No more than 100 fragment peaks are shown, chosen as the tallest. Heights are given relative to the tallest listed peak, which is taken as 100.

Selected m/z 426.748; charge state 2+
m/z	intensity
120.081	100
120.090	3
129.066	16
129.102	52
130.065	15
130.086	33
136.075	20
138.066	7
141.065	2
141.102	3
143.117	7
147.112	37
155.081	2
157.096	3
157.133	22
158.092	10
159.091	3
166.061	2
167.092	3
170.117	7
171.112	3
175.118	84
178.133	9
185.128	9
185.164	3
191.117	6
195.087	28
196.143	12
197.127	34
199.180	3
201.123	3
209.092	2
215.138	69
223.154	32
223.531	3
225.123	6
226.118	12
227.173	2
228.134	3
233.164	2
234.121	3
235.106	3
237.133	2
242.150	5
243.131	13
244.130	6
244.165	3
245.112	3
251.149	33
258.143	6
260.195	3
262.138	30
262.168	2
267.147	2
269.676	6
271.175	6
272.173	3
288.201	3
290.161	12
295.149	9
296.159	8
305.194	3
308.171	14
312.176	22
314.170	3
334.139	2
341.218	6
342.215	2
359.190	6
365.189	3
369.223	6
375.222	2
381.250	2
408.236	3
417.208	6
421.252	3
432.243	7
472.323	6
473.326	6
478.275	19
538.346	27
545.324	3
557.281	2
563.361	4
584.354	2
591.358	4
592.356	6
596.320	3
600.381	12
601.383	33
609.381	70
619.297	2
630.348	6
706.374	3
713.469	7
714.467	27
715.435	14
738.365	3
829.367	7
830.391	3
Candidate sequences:
1. HGLLGIDK	very strong, 99%
Modified residues: none | Molecular formula: C38H65N11O11 | Calculated mass: 851.4865 Da | Intensity explained: 23% | Backbone bonds with an ion: 7 of 7 | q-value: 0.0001 | From protein: Autophagy-related protein 2 homolog B (Atg2b, Q80XK6) | Protein's organism: Mus musculus | Measured neutral mass: 851.481 Da
Fragment ions:
y1-H2O	129.102
y1-NH3	130.086
y1	147.112
a2	167.092
b2	195.087
y2-H2O	244.130
y2-NH3	245.112
y2	262.138
b3-H2O	290.161
b3	308.171
y3	375.222
b4	421.252
y4	432.243
b5	478.275
y5	545.324
a6	563.361
b6	591.358
y7	715.435

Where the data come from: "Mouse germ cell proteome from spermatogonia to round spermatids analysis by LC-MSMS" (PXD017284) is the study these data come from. Species of origin: Mus musculus. Conditions of this sample: material: male germ cells; fraction: fraction 2. The protease used was trypsin. How were the spectra acquired? On Q Exactive HF, using HCD.